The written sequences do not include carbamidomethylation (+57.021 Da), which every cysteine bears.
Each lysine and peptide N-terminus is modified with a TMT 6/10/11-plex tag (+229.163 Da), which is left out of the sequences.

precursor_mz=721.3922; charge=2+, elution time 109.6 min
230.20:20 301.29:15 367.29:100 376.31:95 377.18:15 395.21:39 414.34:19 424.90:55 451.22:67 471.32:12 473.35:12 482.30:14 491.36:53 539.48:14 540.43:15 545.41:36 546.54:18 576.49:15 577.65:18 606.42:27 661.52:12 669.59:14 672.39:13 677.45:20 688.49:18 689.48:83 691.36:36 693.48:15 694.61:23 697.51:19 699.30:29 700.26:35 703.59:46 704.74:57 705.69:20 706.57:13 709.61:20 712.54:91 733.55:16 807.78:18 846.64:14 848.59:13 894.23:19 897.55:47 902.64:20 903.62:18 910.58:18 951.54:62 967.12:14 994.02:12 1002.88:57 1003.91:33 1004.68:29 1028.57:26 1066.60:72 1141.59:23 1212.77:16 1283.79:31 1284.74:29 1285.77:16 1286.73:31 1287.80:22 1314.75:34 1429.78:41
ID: ALMGSFDDK
Assignment confidence: confident, 99%
PTMs: only the fixed ones | Elemental formula: C58[13C]8H106N12[15N]2O19S | Intensity explained: 35% | Protein match: Nuclear receptor corepressor 1 (NCOR1, O75376) | Location: 2270-2278 | Observed mass: 1440.770 Da | Stretches of unproven order: G4-S5
Annotated peaks: b1 301.29 | y1 376.31 | y1 iso1 377.18 | b2 414.34 | y2-H2O 473.35 | y2 491.36 | b3 545.41 | y3 606.42 | b5 689.48 | p-H2O^2 712.54 | y6 897.55 | b7 951.54 | y7 1028.57 | b8 1066.60 | y8 1141.59

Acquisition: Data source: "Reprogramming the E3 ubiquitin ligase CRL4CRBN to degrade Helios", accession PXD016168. The biological material was derived from Homo sapiens. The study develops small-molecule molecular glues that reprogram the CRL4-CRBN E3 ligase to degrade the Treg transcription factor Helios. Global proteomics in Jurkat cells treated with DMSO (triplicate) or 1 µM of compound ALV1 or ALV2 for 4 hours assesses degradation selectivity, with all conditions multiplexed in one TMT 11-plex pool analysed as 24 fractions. Sample details: run type: fraction series; strain: Jurkat; material: cells; health: T-cell acute lymphoblastic leukemia cell line; time: 4 hours; tmt channels: vehicle (DMSO) x3, ALV1 1 µM, ALV2 1 µM; fraction: 13. Protease: trypsin. Instrument used: Orbitrap Fusion Lumos. Fragmentation used: CID. MS2 resolution: low (0.5 m/z tolerance).